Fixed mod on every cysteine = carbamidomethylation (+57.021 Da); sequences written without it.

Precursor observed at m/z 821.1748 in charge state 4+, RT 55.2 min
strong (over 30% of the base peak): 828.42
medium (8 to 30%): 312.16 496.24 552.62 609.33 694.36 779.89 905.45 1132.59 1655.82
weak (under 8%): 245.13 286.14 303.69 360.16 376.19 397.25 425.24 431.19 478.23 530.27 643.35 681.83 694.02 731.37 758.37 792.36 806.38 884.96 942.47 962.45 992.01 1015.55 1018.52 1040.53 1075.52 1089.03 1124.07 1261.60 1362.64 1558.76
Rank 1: MLDAVIDFLPSPVDIPPVTGELENGEKTER, firm
Modifications: none | Formula: C145H233N35O49S | Calculated mass: 3280.6537 Da | Backbone bonds with an ion: 19 of 29 | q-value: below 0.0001 | Source protein: Elongation factor G (fusA, A0A0J5VT33)
Fragment matches:
245.13  b2
286.14  int DAV
312.16  int PVD
360.16  b3
376.19  int IDF
425.24  int PVDI
431.19  b4
496.24  int PSPVD
530.27  b5
552.62  y15^3+
609.33  int PSPVDI
643.35  b6
681.83  y12^2+
694.02  y19^3+
694.36  y19^3+ isotope
731.37  y13^2+
758.37  b7
779.89  y14^2+
828.42  y15^2+
884.96  y16^2+
905.45  b8
942.47  y17^2+
962.45  y8
992.01  y18^2+
1018.52  b9
1040.53  y19^2+
1075.52  y9
1124.07  y21-17^2+
1132.59  y21^2+
1261.60  y11
1362.64  y12
1558.76  y14
1655.82  y15

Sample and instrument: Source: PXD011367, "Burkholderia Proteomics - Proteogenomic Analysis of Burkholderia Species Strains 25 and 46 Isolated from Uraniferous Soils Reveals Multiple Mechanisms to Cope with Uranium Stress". Origin (species): Burkholderia sp. H5.7(2011). Conditions of this sample: strain: SRS-46; genome: SAMN08567954; material: cells; treatment: untreated (no uranium); dose: 0 µM uranium; time: 1 day; medium: 4 M medium with 0.04% yeast extract. Digestion enzyme: trypsin. The peptides were measured on Q Exactive.